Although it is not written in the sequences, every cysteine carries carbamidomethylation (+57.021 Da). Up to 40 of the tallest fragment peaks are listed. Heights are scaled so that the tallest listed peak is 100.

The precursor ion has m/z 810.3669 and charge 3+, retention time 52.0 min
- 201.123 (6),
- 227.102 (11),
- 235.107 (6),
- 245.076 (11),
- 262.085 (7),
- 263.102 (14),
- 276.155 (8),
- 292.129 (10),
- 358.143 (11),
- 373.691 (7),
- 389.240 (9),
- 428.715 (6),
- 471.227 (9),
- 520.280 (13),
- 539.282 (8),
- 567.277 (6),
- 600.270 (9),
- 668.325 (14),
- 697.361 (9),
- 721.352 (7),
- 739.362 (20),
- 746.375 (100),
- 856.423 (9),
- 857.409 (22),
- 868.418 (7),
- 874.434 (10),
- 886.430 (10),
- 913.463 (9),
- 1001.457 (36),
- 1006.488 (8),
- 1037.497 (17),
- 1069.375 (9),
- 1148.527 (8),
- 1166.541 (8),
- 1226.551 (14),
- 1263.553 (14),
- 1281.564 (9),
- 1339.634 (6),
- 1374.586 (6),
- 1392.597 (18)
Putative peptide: TPSGPVEAFDFDEYQPEMLEK [secure, 98%]
Elemental formula: C109H157N23O38S
Mass error: +0.3 ppm
Bond coverage: 13 of 20
Source protein: Collagen alpha-3(VI) chain (COL6A3, P12111)
Taxon: Homo sapiens
Peptide ends: one end was not made by the enzyme
Fragment assignments: 276.155 y2 +EK; 389.240 y3 +L; 520.280 y4 +M; 746.375 y6 +PE; 373.691 y6^2; 874.434 y7 +Q; 1037.497 y8 +Y; 1166.541 y9 +E; 1281.564 y10 +D; 539.282 b6; 668.325 b7 +E; 739.362 b8 +A; 886.430 b9 +F; 1001.457 b10 +D; 1148.527 b11 +F; 1263.553 b12 +D; 1392.597 b13 +E; 856.423 y7-18; 857.409 y7-17; 428.715 y7-18^2; 721.352 b8-18; 868.418 b9-18; 1374.586 b13-18; 227.102 internal-PE; 235.107 internal-FD-28; 245.076 internal-DE; 263.102 internal-FD; 292.129 internal-YQ; 358.143 internal-PEM; 471.227 internal-PEML; 567.277 internal-PSGPVE; 600.270 internal-PEMLE

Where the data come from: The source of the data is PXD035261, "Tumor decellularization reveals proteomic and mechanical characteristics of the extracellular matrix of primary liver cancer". The sample is from Homo sapiens. Proteins were cut into peptides with trypsin. Which instrument and fragmentation? Orbitrap Fusion Lumos and HCD.